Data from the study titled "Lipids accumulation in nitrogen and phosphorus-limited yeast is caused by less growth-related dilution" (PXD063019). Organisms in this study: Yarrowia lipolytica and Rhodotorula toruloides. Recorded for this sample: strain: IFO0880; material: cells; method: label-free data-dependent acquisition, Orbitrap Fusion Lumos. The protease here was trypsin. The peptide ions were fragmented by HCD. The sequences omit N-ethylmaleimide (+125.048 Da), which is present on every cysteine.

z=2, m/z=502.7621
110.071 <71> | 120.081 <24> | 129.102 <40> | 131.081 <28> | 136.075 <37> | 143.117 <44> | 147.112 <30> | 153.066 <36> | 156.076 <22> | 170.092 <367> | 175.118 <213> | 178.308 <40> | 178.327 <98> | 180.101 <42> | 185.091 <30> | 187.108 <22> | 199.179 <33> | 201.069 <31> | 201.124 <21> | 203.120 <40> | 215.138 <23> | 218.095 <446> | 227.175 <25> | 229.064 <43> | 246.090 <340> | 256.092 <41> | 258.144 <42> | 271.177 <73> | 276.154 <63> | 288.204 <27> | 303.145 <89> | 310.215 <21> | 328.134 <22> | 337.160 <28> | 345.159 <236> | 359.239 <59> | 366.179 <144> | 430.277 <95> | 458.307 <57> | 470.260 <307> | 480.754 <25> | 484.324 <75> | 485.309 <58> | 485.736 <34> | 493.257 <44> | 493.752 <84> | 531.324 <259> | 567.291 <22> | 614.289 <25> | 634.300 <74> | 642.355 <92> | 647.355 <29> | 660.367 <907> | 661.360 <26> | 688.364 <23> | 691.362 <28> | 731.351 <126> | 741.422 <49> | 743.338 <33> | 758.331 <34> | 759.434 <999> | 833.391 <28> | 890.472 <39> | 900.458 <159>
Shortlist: {"NMVETAAIR": 0.99}
Chemical formula: C41H73N13O14S | Mass error: -2.4 ppm | Precursor neutral mass: 1003.510 Da
Annotation: 759.434 [y7]; 660.367 [y6]; 218.095 [a2]; 246.090 [b2]; 531.324 [y5]; 345.159 [b3]; 175.118 [y1]; 430.277 [y4]; 642.355 [y6-H2O]; 271.177 [y2-NH3]; 359.239 [y3]; 741.422 [y7-H2O]; 229.064 [b2-NH3]; 890.472 [y8]; 288.204 [y2]; 328.134 [b3-NH3]